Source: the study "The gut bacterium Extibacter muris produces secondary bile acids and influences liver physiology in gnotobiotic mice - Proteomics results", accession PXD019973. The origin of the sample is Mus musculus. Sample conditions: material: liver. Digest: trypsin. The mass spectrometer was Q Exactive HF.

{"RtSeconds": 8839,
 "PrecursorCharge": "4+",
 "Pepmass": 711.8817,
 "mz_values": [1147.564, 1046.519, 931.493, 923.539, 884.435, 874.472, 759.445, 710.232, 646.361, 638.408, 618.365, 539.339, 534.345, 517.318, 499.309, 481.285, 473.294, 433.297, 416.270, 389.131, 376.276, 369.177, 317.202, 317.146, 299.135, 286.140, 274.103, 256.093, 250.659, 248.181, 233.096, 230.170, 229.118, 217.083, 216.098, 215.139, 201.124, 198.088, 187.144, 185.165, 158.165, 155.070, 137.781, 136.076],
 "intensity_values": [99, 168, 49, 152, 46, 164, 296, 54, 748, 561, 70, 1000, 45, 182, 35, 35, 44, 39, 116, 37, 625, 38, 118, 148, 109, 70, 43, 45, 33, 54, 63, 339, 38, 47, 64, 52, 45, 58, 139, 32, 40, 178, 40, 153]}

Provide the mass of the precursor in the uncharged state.
2843.498 Da = 4 × (m/z − 1.00728).

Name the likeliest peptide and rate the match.
* (tmt)-SVTELN(deam)GDTITNTMTLGDIVYK(tmt) (prob. 0.99)

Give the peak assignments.
* 136.076 = imm(Y)
* 187.144 = internal TI-CO
* 198.088 = internal TN-H2O
* 201.124 = internal VT
* 215.139 = internal TI
* 216.098 = internal TN
* 217.083 = internal DT
* 229.118 = internal LN(deam)
* 230.170 = cleaved tag
* 233.096 = internal TM
* 256.093 = internal GDT-H2O
* 274.103 = internal GDT
* 286.140 = internal LN(deam)G
* 299.135 = internal TNT-H2O
* 317.146 = internal TNT
* 317.202 = b1
* 376.276 = y1
* 389.131 = internal N(deam)GDT
* 416.270 = b2
* 499.309 = b3-H2O
* 517.318 = b3
* 539.339 = y2
* 618.365 = a4
* 638.408 = y3
* 646.361 = b4
* 759.445 = b5
* 874.472 = b6
* 923.539 = y6
* 931.493 = b7
* 1046.519 = b8
* 1147.564 = b9

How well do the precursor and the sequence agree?
Against the calculated m/z of 711.8793, the error is +3.4 ppm.

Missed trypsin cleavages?
No.

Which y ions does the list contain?
y1, y2, y3 and y6.